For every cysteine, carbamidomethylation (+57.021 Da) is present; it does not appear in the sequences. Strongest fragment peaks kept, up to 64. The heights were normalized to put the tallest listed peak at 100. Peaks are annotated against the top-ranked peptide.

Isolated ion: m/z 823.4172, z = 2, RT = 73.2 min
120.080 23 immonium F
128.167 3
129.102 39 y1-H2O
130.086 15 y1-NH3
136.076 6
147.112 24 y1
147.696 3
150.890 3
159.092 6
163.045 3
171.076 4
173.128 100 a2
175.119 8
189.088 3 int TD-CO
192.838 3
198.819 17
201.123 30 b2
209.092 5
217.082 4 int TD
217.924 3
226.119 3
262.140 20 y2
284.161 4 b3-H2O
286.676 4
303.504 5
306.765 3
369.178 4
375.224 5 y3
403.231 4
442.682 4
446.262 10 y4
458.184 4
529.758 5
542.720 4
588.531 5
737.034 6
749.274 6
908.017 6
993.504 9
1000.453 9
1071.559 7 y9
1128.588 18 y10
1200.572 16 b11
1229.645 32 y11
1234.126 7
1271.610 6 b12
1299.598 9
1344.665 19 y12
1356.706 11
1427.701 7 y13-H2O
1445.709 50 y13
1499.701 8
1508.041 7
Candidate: TVTDTGFTLLEALDK, carrying a sodium ion in place of a proton (+21.982 Da) at an undetermined site
Confidence: strong, 90%

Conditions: Sample origin: Schistosoma mansoni. The peptides come from proteins digested with trypsin.